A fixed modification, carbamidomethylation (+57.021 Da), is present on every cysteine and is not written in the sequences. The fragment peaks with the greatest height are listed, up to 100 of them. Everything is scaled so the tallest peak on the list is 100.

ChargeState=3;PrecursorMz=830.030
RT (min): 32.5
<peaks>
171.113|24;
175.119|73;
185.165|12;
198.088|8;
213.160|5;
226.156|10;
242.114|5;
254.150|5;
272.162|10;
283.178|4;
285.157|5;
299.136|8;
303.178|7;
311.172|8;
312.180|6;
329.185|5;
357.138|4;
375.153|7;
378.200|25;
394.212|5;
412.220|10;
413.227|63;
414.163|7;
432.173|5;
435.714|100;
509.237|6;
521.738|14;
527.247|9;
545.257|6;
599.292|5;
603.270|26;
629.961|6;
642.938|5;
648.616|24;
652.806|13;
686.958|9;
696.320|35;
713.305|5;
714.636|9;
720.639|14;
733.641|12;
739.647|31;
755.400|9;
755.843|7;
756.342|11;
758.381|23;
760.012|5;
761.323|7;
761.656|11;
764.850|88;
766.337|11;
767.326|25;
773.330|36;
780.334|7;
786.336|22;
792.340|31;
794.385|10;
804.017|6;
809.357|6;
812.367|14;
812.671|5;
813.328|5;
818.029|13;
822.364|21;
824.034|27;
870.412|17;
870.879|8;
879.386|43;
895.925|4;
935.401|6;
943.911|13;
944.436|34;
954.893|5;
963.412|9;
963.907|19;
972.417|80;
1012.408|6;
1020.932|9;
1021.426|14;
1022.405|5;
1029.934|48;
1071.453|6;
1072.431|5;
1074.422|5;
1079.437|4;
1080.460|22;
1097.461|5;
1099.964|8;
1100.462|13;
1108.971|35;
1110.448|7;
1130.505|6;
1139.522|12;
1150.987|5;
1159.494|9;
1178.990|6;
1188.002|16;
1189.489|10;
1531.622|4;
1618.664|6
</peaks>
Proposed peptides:
- LGTGTDGENDHSVYGDDRADTHR: 99%
Modifications: none; Formula: C99H150N34O42; Calculated monoisotopic mass: 2487.0647 Da; Explained intensity: 70%; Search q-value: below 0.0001; Protein's organism: Bombyx mori; Stretches of unproven order: G15-D16, A19-D20
Fragment ions: 175.12 (y1 +R), 312.18 (y2 +H), 413.23 (y3 +T), 599.29 (y5 +AD), 755.40 (y6 +R), 378.20 (y6^2+), 435.71 (y7^2+ +D), 521.74 (y9^2+ +GD), 603.27 (y10^2+ +Y), 652.81 (y11^2+ +V), 696.32 (y12^2+ +S), 764.85 (y13^2+ +H), 822.36 (y14^2+ +D), 879.39 (y15^2+ +N), 943.91 (y16^2+ +E), 972.42 (y17^2+ +G), 1029.93 (y18^2+ +D), 1080.46 (y19^2+ +T), 1108.97 (y20^2+ +G), 739.65 (y20^3+), 1159.49 (y21^2+ +T), 773.33 (y21^3+), 1188.00 (y22^2+ +G), 792.34 (y22^3+), 171.11 (b2 +LG), 272.16 (b3 +T), 329.19 (b4 +G), 545.26 (b6 +TD), 1097.46 (b11), 1618.66 (b16), 755.84 (y13-18^2+), 756.34 (y13-17^2+), 870.88 (y15-17^2+), 935.40 (y16-17^2+), 963.41 (y17-18^2+), 963.91 (y17-17^2+), 1020.93 (y18-18^2+), 1021.43 (y18-17^2+), 1071.45 (y19-18^2+), 1099.96 (y20-18^2+), 1100.46 (y20-17^2+), 1150.99 (y21-17^2+), 1178.99 (y22-18^2+), 254.15 (b3-18), 311.17 (b4-18), 412.22 (b5-18), 527.25 (b6-18), 1079.44 (b11-18), 824.03 (p-18^3+), 375.15 (internal-TGTD)

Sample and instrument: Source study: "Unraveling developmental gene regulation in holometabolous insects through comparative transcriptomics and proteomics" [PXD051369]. The sample under study is from Bombyx mori. Cryo-milled whole animals lysed in LDS/DTT, short NuPAGE gel run, in-gel trypsin digestion, C18 StageTips; 50 cm C18 nanoLC, Orbitrap Exploris 480, positive mode, top-20 DDA; MaxQuant LFQ. Sample conditions: material: whole animal; time: pupa, day 3 post-pupation; stage: pupa. Digestion enzyme: trypsin. The peptide ions were fragmented by HCD; the mass spectrometer was Orbitrap Exploris 480.